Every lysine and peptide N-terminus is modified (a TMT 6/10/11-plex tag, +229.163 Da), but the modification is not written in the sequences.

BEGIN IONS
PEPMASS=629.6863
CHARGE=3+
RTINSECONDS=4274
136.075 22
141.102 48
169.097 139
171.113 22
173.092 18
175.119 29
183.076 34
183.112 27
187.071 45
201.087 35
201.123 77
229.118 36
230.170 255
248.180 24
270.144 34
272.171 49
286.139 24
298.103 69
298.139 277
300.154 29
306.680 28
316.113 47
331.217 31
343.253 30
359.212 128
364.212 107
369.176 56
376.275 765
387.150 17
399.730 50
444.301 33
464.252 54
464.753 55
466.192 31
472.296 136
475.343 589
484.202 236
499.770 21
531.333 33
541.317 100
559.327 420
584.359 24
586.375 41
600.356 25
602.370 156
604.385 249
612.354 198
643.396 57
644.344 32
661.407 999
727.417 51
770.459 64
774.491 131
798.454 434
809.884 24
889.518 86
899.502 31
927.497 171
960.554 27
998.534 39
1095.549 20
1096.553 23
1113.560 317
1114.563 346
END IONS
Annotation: 661.407 y4, 376.275 y1, 475.343 y2, 798.454 b6, 559.327 b3, 1114.563 b9 isotope, 1113.560 b9, 298.139 int PAE, 230.170 whole tag, 604.385 y3, 484.202 int PAEAD, 612.354 b4-18, 927.497 b7, 169.097 int AP, 472.296 b2, 774.491 y5, 359.212 b1, 541.317 b3-18, 889.518 y6, 201.123 int LS, 298.103 int EAD-18, 770.459 a6, 643.396 y4-18, 369.176 int APAE, 727.417 b5, 141.102 int AP-28, 316.113 int EAD, 187.071 int AD, 586.375 y3-18, 998.534 b8, 229.118 int DL, 201.087 int AE, 183.076 int AE-18, 444.301 a2, 531.333 a3, 331.217 a1, 899.502 a7, 300.154 int ADL, 183.112 int LS-18, 960.554 y7, 286.139 int DLG, 1096.553 b9-18 isotope, 171.113 int LG, 1095.549 b9-18, 173.092 int AE-28, 387.150 int AEAD
Possible peptides:
1) ELSAPAEADLGEVK: 0.99
Modifications: only the fixed ones
Share of listed intensity explained: 90%
Source protein: Thioredoxin domain-containing protein 5 homolog (prtp, Q9VYV3)

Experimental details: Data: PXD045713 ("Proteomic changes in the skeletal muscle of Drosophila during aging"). Sample organism: Drosophila melanogaster. The sample: run type: fraction series; strain: w1118; material: thorax (skeletal muscle), male; mixed conditions: age 1 week and 8 weeks; fraction: 2. Digestion: trypsin. The fragmentation method was HCD, and the measurements were made on Orbitrap Fusion.